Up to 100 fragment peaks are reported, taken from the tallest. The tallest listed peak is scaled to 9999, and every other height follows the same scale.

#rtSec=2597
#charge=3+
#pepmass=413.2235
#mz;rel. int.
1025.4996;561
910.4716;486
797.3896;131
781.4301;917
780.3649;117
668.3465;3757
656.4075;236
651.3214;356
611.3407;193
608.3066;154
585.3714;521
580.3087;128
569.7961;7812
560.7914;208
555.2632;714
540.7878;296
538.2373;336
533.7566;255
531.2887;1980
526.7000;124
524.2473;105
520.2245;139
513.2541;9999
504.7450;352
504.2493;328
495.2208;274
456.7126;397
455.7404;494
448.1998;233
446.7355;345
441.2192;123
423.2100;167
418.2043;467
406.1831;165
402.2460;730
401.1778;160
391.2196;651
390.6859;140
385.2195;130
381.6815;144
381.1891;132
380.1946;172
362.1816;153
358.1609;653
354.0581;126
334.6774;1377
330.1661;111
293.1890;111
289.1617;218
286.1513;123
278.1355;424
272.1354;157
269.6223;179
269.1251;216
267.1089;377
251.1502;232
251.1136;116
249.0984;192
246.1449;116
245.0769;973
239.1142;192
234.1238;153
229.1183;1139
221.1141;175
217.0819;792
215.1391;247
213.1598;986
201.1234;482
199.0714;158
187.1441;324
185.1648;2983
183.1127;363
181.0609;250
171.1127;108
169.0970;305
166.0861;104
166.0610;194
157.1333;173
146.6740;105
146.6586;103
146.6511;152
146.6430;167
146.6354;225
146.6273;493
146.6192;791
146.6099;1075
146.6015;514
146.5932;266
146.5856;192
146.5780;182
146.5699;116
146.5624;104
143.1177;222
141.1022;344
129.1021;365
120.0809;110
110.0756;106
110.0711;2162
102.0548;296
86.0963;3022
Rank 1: VLDEIHERNL (high, 99%)
PTMs: none
Precursor mass error: +2.0 ppm
Bond coverage: 8 of 9
Neutral mass: 1236.649 Da
Marked peaks: 513.2541 y_8++ | 569.7961 y_9++ | 668.3465 y_5 | 86.0963 Imm-L/I | 185.1648 a_2 | 110.0711 Imm-H | 531.2887 y_4 | 334.6774 y_5++ | 229.1183 y_2-NH3 | 213.1598 b_2 | 245.0769 int(DE) | 781.4301 y_6 | 217.0819 int(DE-CO) | 402.2460 y_3 | 358.1609 int(LDE) | 391.2196 y_6++ | 1025.4996 y_8 | 455.7404 y_7++ | 910.4716 y_7 | 267.1089 int(HE) | 651.3214 y_5-NH3 | 504.7450 y_8-NH3++ | 446.7355 y_7-H2O++ | 504.2493 y_8-H2O++ | 102.0548 Imm-E | 495.2208 int(DEIH) | 251.1502 int(IH) | 560.7914 y_9-H2O++ | 239.1142 int(HE-CO) | 249.0984 int(HE-H2O) | 380.1946 int(EIH) | 423.2100 int(HER) | 362.1816 int(EIH-H2O) | 385.2195 y_3-NH3 | 286.1513 int(ER) | 246.1449 y_2

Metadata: The sample analysed here came from Homo sapiens. Prep note: protease digestion skipped. Spectra were recorded on Orbitrap Fusion using HCD fragmentation.